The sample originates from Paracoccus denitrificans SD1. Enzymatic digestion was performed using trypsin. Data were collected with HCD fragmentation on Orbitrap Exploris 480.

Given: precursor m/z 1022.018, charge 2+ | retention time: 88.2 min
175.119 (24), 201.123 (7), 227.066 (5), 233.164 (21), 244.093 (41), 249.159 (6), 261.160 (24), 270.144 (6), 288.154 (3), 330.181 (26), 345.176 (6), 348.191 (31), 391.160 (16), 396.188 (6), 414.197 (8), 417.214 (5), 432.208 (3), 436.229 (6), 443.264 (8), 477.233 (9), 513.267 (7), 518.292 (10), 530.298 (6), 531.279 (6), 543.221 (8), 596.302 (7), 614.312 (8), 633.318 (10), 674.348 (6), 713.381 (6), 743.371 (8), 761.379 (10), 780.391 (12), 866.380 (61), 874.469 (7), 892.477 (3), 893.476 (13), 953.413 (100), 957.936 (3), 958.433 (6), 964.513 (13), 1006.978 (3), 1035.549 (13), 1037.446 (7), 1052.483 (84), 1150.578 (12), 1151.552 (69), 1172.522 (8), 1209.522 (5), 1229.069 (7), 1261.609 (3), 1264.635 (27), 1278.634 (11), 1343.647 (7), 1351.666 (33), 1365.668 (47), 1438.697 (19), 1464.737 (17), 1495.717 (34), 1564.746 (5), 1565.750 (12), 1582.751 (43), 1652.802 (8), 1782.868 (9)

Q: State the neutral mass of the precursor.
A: By the relation M = (m/z − 1.00728) × 2, M is 2042.021 Da.

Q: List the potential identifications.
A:
1. LFSLSGSSLVVSPYMNADR | 0.99

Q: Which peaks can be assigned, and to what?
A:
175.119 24 y1
201.123 7 internal SL
227.066 5 none
233.164 21 a2
244.093 41 none
249.159 6 none
261.160 24 b2
270.144 6 internal SLS-18
288.154 3 internal SLS
330.181 26 b3-18
345.176 6 internal SLSG
348.191 31 b3
391.160 16 none
396.188 6 none
414.197 8 none
417.214 5 none
432.208 3 none
436.229 6 none
443.264 8 b4-18
477.233 9 none
513.267 7 none
518.292 10 none
530.298 6 b5-18
531.279 6 none
543.221 8 none
596.302 7 none
614.312 8 none
633.318 10 none
674.348 6 b7-18
713.381 6 none
743.371 8 none
761.379 10 b8-18
780.391 12 none
866.380 61 y7
874.469 7 b9-18
892.477 3 b9
893.476 13 none
953.413 100 y8
957.936 3 none
958.433 6 none
964.513 13 none
1006.978 3 none
1035.549 13 none
1037.446 7 none
1052.483 84 y9
1150.578 12 none
1151.552 69 y10
1172.522 8 none
1209.522 5 none
1229.069 7 none
1261.609 3 none
1264.635 27 y11
1278.634 11 none
1343.647 7 none
1351.666 33 y12
1365.668 47 none
1438.697 19 y13
1464.737 17 none
1495.717 34 y14
1564.746 5 y15-18
1565.750 12 none
1582.751 43 y15
1652.802 8 none
1782.868 9 y17

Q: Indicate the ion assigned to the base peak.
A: The peak at m/z 953.413 is the ion y8, which here means the last 8 residues (SPYMNADR), charge 1+.

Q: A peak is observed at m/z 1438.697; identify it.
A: Ion y13 is the peak at m/z 1438.697: the last 13 residues (SSLVVSPYMNADR), charge 1+.

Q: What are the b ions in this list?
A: b2, b3 and b9.